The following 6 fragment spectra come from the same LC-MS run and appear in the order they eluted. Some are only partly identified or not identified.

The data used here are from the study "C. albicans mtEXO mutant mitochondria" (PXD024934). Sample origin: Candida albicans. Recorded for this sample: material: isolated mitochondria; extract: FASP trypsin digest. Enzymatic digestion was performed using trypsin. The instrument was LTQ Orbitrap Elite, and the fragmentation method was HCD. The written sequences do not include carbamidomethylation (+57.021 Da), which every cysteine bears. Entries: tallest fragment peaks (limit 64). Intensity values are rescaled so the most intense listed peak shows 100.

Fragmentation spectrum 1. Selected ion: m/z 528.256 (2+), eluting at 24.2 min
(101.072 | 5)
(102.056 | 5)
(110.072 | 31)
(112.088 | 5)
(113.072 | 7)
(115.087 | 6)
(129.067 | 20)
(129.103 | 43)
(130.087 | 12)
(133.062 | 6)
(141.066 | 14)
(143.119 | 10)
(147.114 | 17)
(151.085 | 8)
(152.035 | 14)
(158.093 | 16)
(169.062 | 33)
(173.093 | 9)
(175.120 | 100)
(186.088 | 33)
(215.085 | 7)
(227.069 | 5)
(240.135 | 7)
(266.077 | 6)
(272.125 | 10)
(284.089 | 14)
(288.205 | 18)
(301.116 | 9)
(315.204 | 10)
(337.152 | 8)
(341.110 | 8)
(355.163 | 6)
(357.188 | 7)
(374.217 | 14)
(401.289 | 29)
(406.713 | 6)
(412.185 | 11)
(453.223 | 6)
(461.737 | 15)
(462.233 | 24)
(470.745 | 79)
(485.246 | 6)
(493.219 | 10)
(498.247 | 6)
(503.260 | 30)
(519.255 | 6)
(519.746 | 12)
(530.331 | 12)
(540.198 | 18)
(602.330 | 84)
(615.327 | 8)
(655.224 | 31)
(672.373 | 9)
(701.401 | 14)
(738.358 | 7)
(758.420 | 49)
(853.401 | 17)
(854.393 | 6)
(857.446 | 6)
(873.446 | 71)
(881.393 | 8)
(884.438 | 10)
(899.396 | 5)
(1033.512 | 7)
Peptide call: DQHHDILR, carrying a sodium ion in place of a proton (+21.982 Da) at an undetermined site
Chance of being right: 90%
Source protein: Uncharacterized protein (CAALFM_C111200WA, A0A1D8PF42) | Residues: 92-99
Fragment matches:
(101.072 | 5) [immonium Q]
(102.056 | 5) [none]
(110.072 | 31) [immonium H]
(112.088 | 5) [immonium R-17]
(113.072 | 7) [none]
(115.087 | 6) [none]
(129.067 | 20) [none]
(129.103 | 43) [none]
(130.087 | 12) [none]
(133.062 | 6) [none]
(141.066 | 14) [none]
(143.119 | 10) [none]
(147.114 | 17) [none]
(151.085 | 8) [none]
(152.035 | 14) [none]
(158.093 | 16) [y1-17]
(169.062 | 33) [none]
(173.093 | 9) [none]
(175.120 | 100) [y1]
(186.088 | 33) [none]
(215.085 | 7) [none]
(227.069 | 5) [none]
(240.135 | 7) [none]
(266.077 | 6) [b2]
(272.125 | 10) [none]
(284.089 | 14) [none]
(288.205 | 18) [y2]
(301.116 | 9) [none]
(315.204 | 10) [none]
(337.152 | 8) [none]
(341.110 | 8) [none]
(355.163 | 6) [none]
(357.188 | 7) [none]
(374.217 | 14) [none]
(401.289 | 29) [y3]
(406.713 | 6) [none]
(412.185 | 11) [none]
(453.223 | 6) [none]
(461.737 | 15) [none]
(462.233 | 24) [none]
(470.745 | 79) [none]
(485.246 | 6) [none]
(493.219 | 10) [none]
(498.247 | 6) [none]
(503.260 | 30) [none]
(519.255 | 6) [parent-18(2+)]
(519.746 | 12) [parent-17(2+)]
(530.331 | 12) [none]
(540.198 | 18) [b4]
(602.330 | 84) [none]
(615.327 | 8) [none]
(655.224 | 31) [b5]
(672.373 | 9) [none]
(701.401 | 14) [none]
(738.358 | 7) [none]
(758.420 | 49) [none]
(853.401 | 17) [a7]
(854.393 | 6) [none]
(857.446 | 6) [none]
(873.446 | 71) [none]
(881.393 | 8) [b7]
(884.438 | 10) [none]
(899.396 | 5) [none]
(1033.512 | 7) [none]

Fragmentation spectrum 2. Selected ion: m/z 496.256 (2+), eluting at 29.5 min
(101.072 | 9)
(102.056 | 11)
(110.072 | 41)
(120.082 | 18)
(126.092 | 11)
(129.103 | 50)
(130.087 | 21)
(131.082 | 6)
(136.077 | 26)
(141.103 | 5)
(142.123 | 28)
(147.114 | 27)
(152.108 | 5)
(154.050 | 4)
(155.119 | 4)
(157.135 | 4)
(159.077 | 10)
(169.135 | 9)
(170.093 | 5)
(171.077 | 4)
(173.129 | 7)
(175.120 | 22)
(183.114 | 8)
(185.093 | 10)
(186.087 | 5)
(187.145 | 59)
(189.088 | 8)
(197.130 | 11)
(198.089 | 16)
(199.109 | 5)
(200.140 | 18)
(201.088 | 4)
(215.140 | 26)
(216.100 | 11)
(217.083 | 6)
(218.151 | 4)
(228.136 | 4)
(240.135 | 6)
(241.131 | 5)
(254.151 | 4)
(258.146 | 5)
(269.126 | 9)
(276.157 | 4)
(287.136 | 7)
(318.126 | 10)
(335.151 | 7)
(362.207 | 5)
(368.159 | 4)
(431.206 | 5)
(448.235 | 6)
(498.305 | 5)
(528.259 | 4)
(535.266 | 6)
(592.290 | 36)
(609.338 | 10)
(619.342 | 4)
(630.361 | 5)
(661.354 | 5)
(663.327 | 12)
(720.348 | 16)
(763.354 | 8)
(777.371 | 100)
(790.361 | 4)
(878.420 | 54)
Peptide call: ITGGAGSICR
Chance of being right: 99%
Modified residues: only the fixed ones | Source protein: 2,4-dienoyl-CoA reductase [(3E)-enoyl-CoA-producing] (CAALFM_C102270CA, A0A1D8PCP4) | Residues: 27-36
Fragment matches:
(101.072 | 9) [none]
(102.056 | 11) [none]
(110.072 | 41) [none]
(120.082 | 18) [none]
(126.092 | 11) [none]
(129.103 | 50) [none]
(130.087 | 21) [none]
(131.082 | 6) [int. TG-28]
(136.077 | 26) [none]
(141.103 | 5) [none]
(142.123 | 28) [none]
(147.114 | 27) [none]
(152.108 | 5) [none]
(154.050 | 4) [none]
(155.119 | 4) [none]
(157.135 | 4) [none]
(159.077 | 10) [int. TG]
(169.135 | 9) [none]
(170.093 | 5) [none]
(171.077 | 4) [none]
(173.129 | 7) [none]
(175.120 | 22) [y1]
(183.114 | 8) [none]
(185.093 | 10) [none]
(186.087 | 5) [int. GGA]
(187.145 | 59) [a2]
(189.088 | 8) [none]
(197.130 | 11) [b2-18]
(198.089 | 16) [int. TGG-18]
(199.109 | 5) [none]
(200.140 | 18) [none]
(201.088 | 4) [none]
(215.140 | 26) [b2]
(216.100 | 11) [int. TGG]
(217.083 | 6) [none]
(218.151 | 4) [none]
(228.136 | 4) [none]
(240.135 | 6) [int. GSI-18]
(241.131 | 5) [none]
(254.151 | 4) [b3-18]
(258.146 | 5) [int. GSI]
(269.126 | 9) [none]
(276.157 | 4) [none]
(287.136 | 7) [int. TGGA]
(318.126 | 10) [y2-17]
(335.151 | 7) [y2]
(362.207 | 5) [none]
(368.159 | 4) [none]
(431.206 | 5) [y3-17]
(448.235 | 6) [y3]
(498.305 | 5) [none]
(528.259 | 4) [none]
(535.266 | 6) [y4]
(592.290 | 36) [y5]
(609.338 | 10) [none]
(619.342 | 4) [none]
(630.361 | 5) [none]
(661.354 | 5) [none]
(663.327 | 12) [y6]
(720.348 | 16) [y7]
(763.354 | 8) [none]
(777.371 | 100) [y8]
(790.361 | 4) [none]
(878.420 | 54) [y9]

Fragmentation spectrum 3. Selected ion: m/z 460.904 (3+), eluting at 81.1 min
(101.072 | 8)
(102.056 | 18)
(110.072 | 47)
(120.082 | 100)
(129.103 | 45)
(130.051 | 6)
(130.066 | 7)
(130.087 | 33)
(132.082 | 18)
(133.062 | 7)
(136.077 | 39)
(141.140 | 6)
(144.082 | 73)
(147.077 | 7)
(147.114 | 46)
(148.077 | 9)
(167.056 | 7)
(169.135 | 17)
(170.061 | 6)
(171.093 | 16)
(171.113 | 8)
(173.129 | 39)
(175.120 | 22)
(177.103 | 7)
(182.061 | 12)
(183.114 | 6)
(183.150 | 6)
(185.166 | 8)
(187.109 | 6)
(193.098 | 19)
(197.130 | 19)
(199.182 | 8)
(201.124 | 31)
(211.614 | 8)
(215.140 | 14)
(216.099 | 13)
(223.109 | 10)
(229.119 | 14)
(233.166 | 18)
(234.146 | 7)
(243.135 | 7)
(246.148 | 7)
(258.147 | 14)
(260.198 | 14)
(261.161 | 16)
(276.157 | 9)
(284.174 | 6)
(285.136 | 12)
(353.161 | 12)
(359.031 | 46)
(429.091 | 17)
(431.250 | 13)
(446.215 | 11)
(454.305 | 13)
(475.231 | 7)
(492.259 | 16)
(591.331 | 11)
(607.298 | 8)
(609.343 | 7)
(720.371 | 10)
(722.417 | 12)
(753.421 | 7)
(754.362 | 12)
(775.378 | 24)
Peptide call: VELFHFTTEEK picked at isotope +1
Chance of being right: 99%
Modified residues: none | Source protein: serine--tRNA ligase (CAALFM_C600390WA, Q59RK3) | Residues: 353-363
Fragment matches:
(101.072 | 8) [none]
(102.056 | 18) [immonium E]
(110.072 | 47) [immonium H]
(120.082 | 100) [immonium F]
(129.103 | 45) [y1-18]
(130.051 | 6) [none]
(130.066 | 7) [y2-17(2+)]
(130.087 | 33) [y1-17]
(132.082 | 18) [none]
(133.062 | 7) [none]
(136.077 | 39) [none]
(141.140 | 6) [none]
(144.082 | 73) [none]
(147.077 | 7) [none]
(147.114 | 46) [y1]
(148.077 | 9) [none]
(167.056 | 7) [none]
(169.135 | 17) [none]
(170.061 | 6) [none]
(171.093 | 16) [none]
(171.113 | 8) [none]
(173.129 | 39) [none]
(175.120 | 22) [none]
(177.103 | 7) [none]
(182.061 | 12) [none]
(183.114 | 6) [none]
(183.150 | 6) [none]
(185.166 | 8) [none]
(187.109 | 6) [none]
(193.098 | 19) [none]
(197.130 | 19) [none]
(199.182 | 8) [none]
(201.124 | 31) [a2]
(211.614 | 8) [none]
(215.140 | 14) [none]
(216.099 | 13) [none]
(223.109 | 10) [none]
(229.119 | 14) [b2]
(233.166 | 18) [none]
(234.146 | 7) [none]
(243.135 | 7) [none]
(246.148 | 7) [none]
(258.147 | 14) [y2-18]
(260.198 | 14) [none]
(261.161 | 16) [none]
(276.157 | 9) [y2]
(284.174 | 6) [none]
(285.136 | 12) [none]
(353.161 | 12) [none]
(359.031 | 46) [none]
(429.091 | 17) [none]
(431.250 | 13) [none]
(446.215 | 11) [y7(2+)]
(454.305 | 13) [none]
(475.231 | 7) [none]
(492.259 | 16) [none]
(591.331 | 11) [none]
(607.298 | 8) [y5]
(609.343 | 7) [none]
(720.371 | 10) [none]
(722.417 | 12) [none]
(753.421 | 7) [none]
(754.362 | 12) [y6]
(775.378 | 24) [none]

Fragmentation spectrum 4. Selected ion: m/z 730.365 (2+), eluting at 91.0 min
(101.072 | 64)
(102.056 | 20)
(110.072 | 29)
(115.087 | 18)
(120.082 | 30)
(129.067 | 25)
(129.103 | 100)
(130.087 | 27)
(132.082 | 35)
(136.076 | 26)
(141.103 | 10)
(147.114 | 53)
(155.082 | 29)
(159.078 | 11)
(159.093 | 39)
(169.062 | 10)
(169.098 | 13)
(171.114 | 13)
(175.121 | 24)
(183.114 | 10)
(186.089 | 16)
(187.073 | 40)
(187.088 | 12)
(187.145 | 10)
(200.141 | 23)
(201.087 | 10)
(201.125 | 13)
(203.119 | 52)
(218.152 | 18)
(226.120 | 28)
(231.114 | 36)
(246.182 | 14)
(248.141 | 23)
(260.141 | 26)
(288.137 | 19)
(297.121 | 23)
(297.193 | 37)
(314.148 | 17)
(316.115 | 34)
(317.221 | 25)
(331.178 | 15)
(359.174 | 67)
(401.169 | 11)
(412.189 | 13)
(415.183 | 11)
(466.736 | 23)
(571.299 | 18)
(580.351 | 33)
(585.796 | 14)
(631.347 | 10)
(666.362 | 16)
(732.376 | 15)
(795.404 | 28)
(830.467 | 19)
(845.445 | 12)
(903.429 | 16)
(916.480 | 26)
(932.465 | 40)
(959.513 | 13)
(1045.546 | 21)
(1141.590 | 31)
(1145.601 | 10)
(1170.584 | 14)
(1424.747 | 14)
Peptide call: QGQWEAAEEIVAK picked at isotope +1
Chance of being right: 90%
Modified residues: none
Fragment matches:
(101.072 | 64) [a1]
(102.056 | 20) [immonium E]
(110.072 | 29) [none]
(115.087 | 18) [none]
(120.082 | 30) [none]
(129.067 | 25) [none]
(129.103 | 100) [y1-18]
(130.087 | 27) [y1-17]
(132.082 | 35) [none]
(136.076 | 26) [none]
(141.103 | 10) [none]
(147.114 | 53) [y1]
(155.082 | 29) [none]
(159.078 | 11) [none]
(159.093 | 39) [immonium W]
(169.062 | 10) [b2-17]
(169.098 | 13) [none]
(171.114 | 13) [none]
(175.121 | 24) [none]
(183.114 | 10) [none]
(186.089 | 16) [b2]
(187.073 | 40) [none]
(187.088 | 12) [none]
(187.145 | 10) [none]
(200.141 | 23) [y2-18]
(201.087 | 10) [none]
(201.125 | 13) [y2-17]
(203.119 | 52) [none]
(218.152 | 18) [y2]
(226.120 | 28) [none]
(231.114 | 36) [none]
(246.182 | 14) [none]
(248.141 | 23) [none]
(260.141 | 26) [none]
(288.137 | 19) [none]
(297.121 | 23) [b3-17]
(297.193 | 37) [none]
(314.148 | 17) [b3]
(316.115 | 34) [none]
(317.221 | 25) [y3]
(331.178 | 15) [none]
(359.174 | 67) [none]
(401.169 | 11) [int. EAAE]
(412.189 | 13) [none]
(415.183 | 11) [none]
(466.736 | 23) [none]
(571.299 | 18) [none]
(580.351 | 33) [none]
(585.796 | 14) [none]
(631.347 | 10) [none]
(666.362 | 16) [none]
(732.376 | 15) [none]
(795.404 | 28) [none]
(830.467 | 19) [y8]
(845.445 | 12) [none]
(903.429 | 16) [none]
(916.480 | 26) [none]
(932.465 | 40) [none]
(959.513 | 13) [y9]
(1045.546 | 21) [none]
(1141.590 | 31) [none]
(1145.601 | 10) [y10]
(1170.584 | 14) [none]
(1424.747 | 14) [none]

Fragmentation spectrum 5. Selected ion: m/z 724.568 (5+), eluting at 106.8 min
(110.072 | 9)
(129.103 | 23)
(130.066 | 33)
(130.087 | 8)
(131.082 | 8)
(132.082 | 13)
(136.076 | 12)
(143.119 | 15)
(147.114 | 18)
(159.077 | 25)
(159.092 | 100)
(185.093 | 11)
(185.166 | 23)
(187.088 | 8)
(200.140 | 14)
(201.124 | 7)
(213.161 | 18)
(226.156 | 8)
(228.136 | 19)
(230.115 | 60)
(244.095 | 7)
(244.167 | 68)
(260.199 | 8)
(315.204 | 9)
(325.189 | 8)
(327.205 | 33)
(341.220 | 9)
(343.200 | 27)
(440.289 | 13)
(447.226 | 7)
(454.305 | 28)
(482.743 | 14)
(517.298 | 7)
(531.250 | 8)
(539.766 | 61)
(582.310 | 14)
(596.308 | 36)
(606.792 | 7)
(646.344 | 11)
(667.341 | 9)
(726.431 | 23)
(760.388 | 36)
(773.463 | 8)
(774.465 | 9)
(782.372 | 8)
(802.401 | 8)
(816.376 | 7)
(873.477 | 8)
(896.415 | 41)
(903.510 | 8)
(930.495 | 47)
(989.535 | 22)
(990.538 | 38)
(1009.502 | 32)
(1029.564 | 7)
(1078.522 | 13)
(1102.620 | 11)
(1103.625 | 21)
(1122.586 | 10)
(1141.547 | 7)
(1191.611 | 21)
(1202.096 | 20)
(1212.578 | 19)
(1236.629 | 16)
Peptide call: KGHGHVNYANIPSVMYTHPEVAWVGLNEEQLK picked at isotope +1
Chance of being right: 90%
Modified residues: none | Source protein: Dihydrolipoyl dehydrogenase (LPD1, Q59RQ6) | Residues: 362-393
Fragment matches:
(110.072 | 9) [immonium H]
(129.103 | 23) [y1-18]
(130.066 | 33) [none]
(130.087 | 8) [y1-17]
(131.082 | 8) [none]
(132.082 | 13) [none]
(136.076 | 12) [immonium Y]
(143.119 | 15) [none]
(147.114 | 18) [y1]
(159.077 | 25) [none]
(159.092 | 100) [immonium W]
(185.093 | 11) [none]
(185.166 | 23) [none]
(187.088 | 8) [none]
(200.140 | 14) [none]
(201.124 | 7) [none]
(213.161 | 18) [none]
(226.156 | 8) [none]
(228.136 | 19) [none]
(230.115 | 60) [none]
(244.095 | 7) [none]
(244.167 | 68) [none]
(260.199 | 8) [y2]
(315.204 | 9) [none]
(325.189 | 8) [int. NIP]
(327.205 | 33) [none]
(341.220 | 9) [none]
(343.200 | 27) [none]
(440.289 | 13) [none]
(447.226 | 7) [b8(2+)]
(454.305 | 28) [none]
(482.743 | 14) [b9(2+)]
(517.298 | 7) [y4]
(531.250 | 8) [b10-17(2+)]
(539.766 | 61) [b10(2+)]
(582.310 | 14) [none]
(596.308 | 36) [b11(2+)]
(606.792 | 7) [none]
(646.344 | 11) [y5]
(667.341 | 9) [none]
(726.431 | 23) [none]
(760.388 | 36) [y6]
(773.463 | 8) [none]
(774.465 | 9) [none]
(782.372 | 8) [none]
(802.401 | 8) [none]
(816.376 | 7) [none]
(873.477 | 8) [y7]
(896.415 | 41) [none]
(903.510 | 8) [none]
(930.495 | 47) [y8]
(989.535 | 22) [none]
(990.538 | 38) [none]
(1009.502 | 32) [none]
(1029.564 | 7) [y9]
(1078.522 | 13) [b10]
(1102.620 | 11) [none]
(1103.625 | 21) [none]
(1122.586 | 10) [none]
(1141.547 | 7) [none]
(1191.611 | 21) [b11]
(1202.096 | 20) [b22(2+)]
(1212.578 | 19) [none]
(1236.629 | 16) [none]

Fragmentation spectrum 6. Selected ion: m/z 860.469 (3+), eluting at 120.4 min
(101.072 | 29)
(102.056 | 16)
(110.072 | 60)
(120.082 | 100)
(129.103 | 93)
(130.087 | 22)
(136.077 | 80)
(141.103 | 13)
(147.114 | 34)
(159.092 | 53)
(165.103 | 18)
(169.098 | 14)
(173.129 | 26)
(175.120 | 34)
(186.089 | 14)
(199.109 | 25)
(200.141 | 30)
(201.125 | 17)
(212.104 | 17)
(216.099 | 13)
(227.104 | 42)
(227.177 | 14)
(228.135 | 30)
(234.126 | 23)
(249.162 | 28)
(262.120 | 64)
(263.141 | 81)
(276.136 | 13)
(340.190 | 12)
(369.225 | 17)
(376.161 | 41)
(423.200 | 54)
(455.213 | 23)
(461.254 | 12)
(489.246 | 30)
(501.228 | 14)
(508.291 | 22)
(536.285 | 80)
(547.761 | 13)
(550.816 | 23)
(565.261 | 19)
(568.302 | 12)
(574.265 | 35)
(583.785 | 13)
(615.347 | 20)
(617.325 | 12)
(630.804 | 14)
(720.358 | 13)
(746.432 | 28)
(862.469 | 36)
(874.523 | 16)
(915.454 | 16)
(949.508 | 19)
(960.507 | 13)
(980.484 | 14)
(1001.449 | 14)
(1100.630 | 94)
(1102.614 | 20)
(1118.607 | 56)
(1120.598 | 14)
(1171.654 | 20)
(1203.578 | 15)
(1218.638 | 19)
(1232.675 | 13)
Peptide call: YIKPEDYANAQLAPELDLSTVVK picked at isotope +2
Chance of being right: 65%
Fragment matches:
(101.072 | 29) [immonium Q]
(102.056 | 16) [immonium E]
(110.072 | 60) [none]
(120.082 | 100) [none]
(129.103 | 93) [y1-18]
(130.087 | 22) [y1-17]
(136.077 | 80) [immonium Y]
(141.103 | 13) [none]
(147.114 | 34) [y1]
(159.092 | 53) [none]
(165.103 | 18) [none]
(169.098 | 14) [none]
(173.129 | 26) [y3(2+)]
(175.120 | 34) [none]
(186.089 | 14) [none]
(199.109 | 25) [none]
(200.141 | 30) [none]
(201.125 | 17) [none]
(212.104 | 17) [none]
(216.099 | 13) [none]
(227.104 | 42) [none]
(227.177 | 14) [none]
(228.135 | 30) [none]
(234.126 | 23) [none]
(249.162 | 28) [a2]
(262.120 | 64) [none]
(263.141 | 81) [none]
(276.136 | 13) [none]
(340.190 | 12) [int. PEL]
(369.225 | 17) [none]
(376.161 | 41) [none]
(423.200 | 54) [none]
(455.213 | 23) [b7(2+)]
(461.254 | 12) [none]
(489.246 | 30) [none]
(501.228 | 14) [none]
(508.291 | 22) [none]
(536.285 | 80) [none]
(547.761 | 13) [b9(2+)]
(550.816 | 23) [y10(2+)]
(565.261 | 19) [none]
(568.302 | 12) [int. PELDL]
(574.265 | 35) [b10-18(2+)]
(583.785 | 13) [none]
(615.347 | 20) [none]
(617.325 | 12) [none]
(630.804 | 14) [none]
(720.358 | 13) [none]
(746.432 | 28) [none]
(862.469 | 36) [none]
(874.523 | 16) [y8]
(915.454 | 16) [none]
(949.508 | 19) [none]
(960.507 | 13) [none]
(980.484 | 14) [b8]
(1001.449 | 14) [none]
(1100.630 | 94) [y10]
(1102.614 | 20) [none]
(1118.607 | 56) [none]
(1120.598 | 14) [none]
(1171.654 | 20) [y11]
(1203.578 | 15) [none]
(1218.638 | 19) [none]
(1232.675 | 13) [none]